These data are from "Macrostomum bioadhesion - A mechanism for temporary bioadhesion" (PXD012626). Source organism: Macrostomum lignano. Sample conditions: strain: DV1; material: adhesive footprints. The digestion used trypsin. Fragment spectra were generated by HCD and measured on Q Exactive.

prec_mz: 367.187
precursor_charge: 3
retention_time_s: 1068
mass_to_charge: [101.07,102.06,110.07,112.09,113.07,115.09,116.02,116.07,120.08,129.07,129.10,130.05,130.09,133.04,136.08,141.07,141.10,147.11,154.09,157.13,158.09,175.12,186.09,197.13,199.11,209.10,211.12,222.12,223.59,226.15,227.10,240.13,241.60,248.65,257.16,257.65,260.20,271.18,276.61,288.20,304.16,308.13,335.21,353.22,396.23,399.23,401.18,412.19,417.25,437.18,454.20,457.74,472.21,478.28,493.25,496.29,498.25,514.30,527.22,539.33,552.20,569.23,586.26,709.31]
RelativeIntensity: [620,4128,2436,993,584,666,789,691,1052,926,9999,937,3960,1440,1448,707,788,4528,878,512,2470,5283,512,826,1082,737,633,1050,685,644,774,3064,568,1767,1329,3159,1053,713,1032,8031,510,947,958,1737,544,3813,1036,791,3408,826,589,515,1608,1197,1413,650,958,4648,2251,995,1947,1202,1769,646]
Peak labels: {"175.12": "y1", "288.20": "y2", "417.25": "y3", "514.30": "y4", "257.65": "y4²⁺", "457.74": "y7²⁺", "493.25": "y8²⁺", "186.09": "b2", "586.26": "b5", "271.18": "y2-NH3", "399.23": "y3-H2O", "496.29": "y4-H2O", "248.65": "y4-H2O²⁺", "454.20": "b4-NH3", "569.23": "b5-NH3", "158.09": "a2", "401.18": "internal-RED", "472.21": "internal-ARED", "102.06": "imm(E)", "112.09": "imm(R-NH3)"}
Proposed peptide: NAREDPELR - very high
Modifications: none; Chemical formula: C44H74N16O17; Theoretical neutral mass: 1098.5418 Da; Share of listed intensity explained: 44%; Cleavages seen: 6 of 8; Neutral mass: 1098.539 Da